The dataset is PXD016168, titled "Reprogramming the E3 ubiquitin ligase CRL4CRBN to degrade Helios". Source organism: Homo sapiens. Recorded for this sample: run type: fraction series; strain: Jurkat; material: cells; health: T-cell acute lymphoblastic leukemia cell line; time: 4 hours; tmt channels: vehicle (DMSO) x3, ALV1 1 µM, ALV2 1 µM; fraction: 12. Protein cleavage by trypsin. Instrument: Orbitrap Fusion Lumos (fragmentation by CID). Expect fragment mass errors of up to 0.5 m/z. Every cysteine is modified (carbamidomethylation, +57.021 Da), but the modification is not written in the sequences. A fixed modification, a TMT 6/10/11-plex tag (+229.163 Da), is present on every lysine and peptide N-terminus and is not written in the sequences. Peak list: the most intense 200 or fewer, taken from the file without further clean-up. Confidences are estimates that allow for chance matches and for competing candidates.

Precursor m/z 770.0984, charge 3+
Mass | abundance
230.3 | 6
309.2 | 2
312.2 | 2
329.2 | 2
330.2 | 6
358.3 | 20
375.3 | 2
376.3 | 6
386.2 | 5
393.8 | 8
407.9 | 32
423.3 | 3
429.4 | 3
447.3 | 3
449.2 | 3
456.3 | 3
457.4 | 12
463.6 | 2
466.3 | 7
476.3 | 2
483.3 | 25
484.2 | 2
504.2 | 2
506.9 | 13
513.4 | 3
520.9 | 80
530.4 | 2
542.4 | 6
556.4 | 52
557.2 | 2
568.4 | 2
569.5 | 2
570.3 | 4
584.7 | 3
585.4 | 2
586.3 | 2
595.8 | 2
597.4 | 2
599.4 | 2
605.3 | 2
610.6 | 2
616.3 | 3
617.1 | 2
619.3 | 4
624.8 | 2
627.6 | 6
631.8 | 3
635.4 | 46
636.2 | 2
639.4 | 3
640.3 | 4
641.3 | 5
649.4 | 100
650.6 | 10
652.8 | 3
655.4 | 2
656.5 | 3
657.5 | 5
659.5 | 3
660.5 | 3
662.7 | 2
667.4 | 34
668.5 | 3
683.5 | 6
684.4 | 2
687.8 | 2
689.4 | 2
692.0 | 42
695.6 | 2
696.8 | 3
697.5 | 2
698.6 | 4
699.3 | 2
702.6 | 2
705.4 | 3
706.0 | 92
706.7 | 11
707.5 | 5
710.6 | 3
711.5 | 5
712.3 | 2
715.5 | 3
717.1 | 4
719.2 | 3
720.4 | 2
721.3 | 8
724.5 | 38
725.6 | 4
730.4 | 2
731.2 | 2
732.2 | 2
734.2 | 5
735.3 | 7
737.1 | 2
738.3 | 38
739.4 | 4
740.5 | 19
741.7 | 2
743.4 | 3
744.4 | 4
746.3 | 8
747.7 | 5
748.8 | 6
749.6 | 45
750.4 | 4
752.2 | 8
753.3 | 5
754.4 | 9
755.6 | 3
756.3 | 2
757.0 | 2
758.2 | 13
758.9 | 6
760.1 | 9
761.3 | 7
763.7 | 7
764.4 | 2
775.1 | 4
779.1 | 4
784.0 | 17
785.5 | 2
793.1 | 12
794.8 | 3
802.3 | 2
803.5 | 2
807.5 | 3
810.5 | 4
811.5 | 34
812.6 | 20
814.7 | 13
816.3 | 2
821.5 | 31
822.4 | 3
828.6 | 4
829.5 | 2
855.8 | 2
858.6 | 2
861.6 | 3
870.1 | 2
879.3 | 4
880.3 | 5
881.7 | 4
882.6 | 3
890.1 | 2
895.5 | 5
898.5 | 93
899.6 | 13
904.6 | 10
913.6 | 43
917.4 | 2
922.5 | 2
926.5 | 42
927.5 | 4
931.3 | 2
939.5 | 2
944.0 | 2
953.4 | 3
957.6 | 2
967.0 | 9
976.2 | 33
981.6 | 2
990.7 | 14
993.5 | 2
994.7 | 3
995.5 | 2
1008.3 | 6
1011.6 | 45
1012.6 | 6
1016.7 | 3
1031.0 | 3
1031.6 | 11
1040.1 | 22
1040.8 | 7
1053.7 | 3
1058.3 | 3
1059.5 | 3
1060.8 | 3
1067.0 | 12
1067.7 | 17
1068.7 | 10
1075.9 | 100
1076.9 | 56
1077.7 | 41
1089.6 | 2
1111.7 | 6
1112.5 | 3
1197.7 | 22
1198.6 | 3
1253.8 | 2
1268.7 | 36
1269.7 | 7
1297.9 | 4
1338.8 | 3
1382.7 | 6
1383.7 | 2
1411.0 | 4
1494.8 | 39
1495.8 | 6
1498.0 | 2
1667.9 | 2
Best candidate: QVKPEAWLSSGPSPGPGR
Est. probability: 0.99
Formula: C98[13C]8H168N26[15N]2O29
Monoisotopic mass: 2307.2741 Da
Bonds covered: 15 of 17
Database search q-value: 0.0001
Precursor neutral mass: 2307.273 Da
Residues whose order the peaks leave open: P4-E5, P16-G17
Labelled peaks:
b7++ or y7-H2O+ 649.4
y10+ 898.5
b8++ 706.0
b5++ 520.9
b6++ 556.4
b9++ 749.6
y11+ 1011.6
b13++ 913.6
y16++ 926.5
y15+ 1494.8
y8+ 724.5
y13+ 1268.7
y9+ 811.5
y7+ 667.4
y17++ 976.2
b3++ 407.9
b11++ 821.5
y5+ 483.3
y12+ 1197.7
y9+ M+1 812.6
b1+ 358.3
b9-H2O++ 740.5
b17++ 1067.7
b10-H2O++ 784.0
b15++ 990.7
y10+ M+1 899.6
b3+ 814.7
b10++ 793.1
b2+ 457.4
b13-H2O++ 904.6
y17-H2O++ 967.0
y13+ M+1 1269.7
b5+ 1040.8
y11+ M+1 1012.6
b6+ 1111.7
y15+ M+1 1495.8
a1+ 330.2
y4+ 386.2
b7+ 1297.9
b8+ 1411.0
y6+ 570.3
y8+ M+1 725.6
y7+ M+1 668.5
y12+ M+1 1198.6
b6+ M+1 1112.5
a2+ 429.4
y3+ 329.2
y12++ 599.4
b12++ 870.1
b9+ 1498.0
y5+ M+1 484.2